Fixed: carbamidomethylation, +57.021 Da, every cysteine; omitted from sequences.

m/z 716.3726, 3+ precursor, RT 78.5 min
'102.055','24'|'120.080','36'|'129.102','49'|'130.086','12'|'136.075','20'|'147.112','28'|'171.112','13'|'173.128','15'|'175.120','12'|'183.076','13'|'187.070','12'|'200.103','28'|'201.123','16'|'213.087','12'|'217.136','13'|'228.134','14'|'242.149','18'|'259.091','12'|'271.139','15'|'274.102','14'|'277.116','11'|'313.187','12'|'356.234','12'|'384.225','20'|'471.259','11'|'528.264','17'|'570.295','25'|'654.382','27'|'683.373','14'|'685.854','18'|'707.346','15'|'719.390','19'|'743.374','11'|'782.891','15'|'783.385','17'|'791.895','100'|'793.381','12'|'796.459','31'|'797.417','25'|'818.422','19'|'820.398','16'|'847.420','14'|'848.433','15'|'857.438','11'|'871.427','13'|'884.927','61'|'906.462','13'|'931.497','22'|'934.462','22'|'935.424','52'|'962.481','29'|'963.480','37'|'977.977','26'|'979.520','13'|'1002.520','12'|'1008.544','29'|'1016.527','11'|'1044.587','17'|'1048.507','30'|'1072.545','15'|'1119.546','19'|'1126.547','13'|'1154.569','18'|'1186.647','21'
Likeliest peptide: AGETAGKIWSALNETEGLTAK - 90%
Mods: none
Calculated mass: 2146.0906 Da
Intensity explained: 17%
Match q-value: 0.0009
Organism: Bacteroides intestinalis
Measured neutral mass: 2146.096 Da
Order taken from the database: A1-A11, T15-A20
Labelled peaks:
imm E: 102.055
y1-18: 129.102
y1-17: 130.086
y1: 147.112
y2-17: 201.123
b11-17(2+): 528.264
y7: 719.390
y8: 848.433
y9: 962.481
b11: 1072.545
Another precursor seems to contribute: LGAAAIDAIM(+15.99)EGQR [z=2] - b2 171.112, y1 175.120, b3 242.149, b4 313.187, b5 384.225, b8 683.373, b9 796.459, y7 820.398, y8 935.424, y9 1048.507, y10 1119.546

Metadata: The digesting enzyme was trypsin. The spectra come from Orbitrap Exploris 480, and fragmentation was by HCD.